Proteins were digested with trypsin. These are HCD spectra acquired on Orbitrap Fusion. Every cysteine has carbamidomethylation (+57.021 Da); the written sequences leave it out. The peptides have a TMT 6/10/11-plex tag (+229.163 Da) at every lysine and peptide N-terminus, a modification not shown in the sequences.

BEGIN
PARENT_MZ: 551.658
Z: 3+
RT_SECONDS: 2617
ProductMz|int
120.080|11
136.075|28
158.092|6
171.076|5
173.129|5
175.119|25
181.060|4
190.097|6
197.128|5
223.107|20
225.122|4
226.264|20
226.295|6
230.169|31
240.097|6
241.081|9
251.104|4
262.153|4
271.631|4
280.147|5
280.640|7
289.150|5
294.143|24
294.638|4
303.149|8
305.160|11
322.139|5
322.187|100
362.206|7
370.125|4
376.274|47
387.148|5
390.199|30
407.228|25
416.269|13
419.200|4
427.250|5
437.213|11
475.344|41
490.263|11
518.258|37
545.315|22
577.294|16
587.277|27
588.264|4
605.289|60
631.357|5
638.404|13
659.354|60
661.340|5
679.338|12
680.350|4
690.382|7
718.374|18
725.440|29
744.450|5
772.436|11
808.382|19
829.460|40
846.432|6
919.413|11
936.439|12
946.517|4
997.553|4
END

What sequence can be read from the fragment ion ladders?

The precursor is at m/z 551.658, its charge is 3+, and its neutral mass is 1651.952 Da.

Starting from water plus a proton (19.018), the y series reads from the C-terminus:
y1 376.274: +357.256 = K(+229.16)
y2 475.344: +99.070 = V
y3 638.404: +163.060 = Y
y4 725.440: +87.036 = S
Interval from the last y ion to the full peptide (MH+): 927.52 = residues not identified by this step

b ladder from the N-terminus, baseline proton = 1.007:
b(n) 416.269: +415.262 = perhaps W, or S + V, after taking off the terminal +229.16 (order unknown)
b(n) 545.315: +129.046 = E
b(n) 659.354: +114.039 = N
b(n) 772.436: +113.082 = L/I
b(n) 829.460: +57.024 = G

b 829.460 plus y 725.440 differs from the neutral mass plus two protons by 99.07 = V

These steps get as far as [415.262 Da]ENLGVSYVK, leaving the gaps open. L stands for leucine or isoleucine, which have the same mass.

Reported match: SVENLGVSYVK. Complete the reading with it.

Gap 415.262 -> [+229.1629]-SV (415.263)
Whole peptide: calculated 1651.955 Da, measured 1651.952.

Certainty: almost certain, 99%
Interpreted peaks: 376.274 -> y1; 475.344 -> y2; 638.404 -> y3; 725.440 -> y4; 416.269 -> b2; 545.315 -> b3; 659.354 -> b4; 772.436 -> b5; 829.460 -> b6; 997.553 -> b8-H2O; 631.357 -> a4; 136.075 -> imm(Y); 230.169 -> intact tag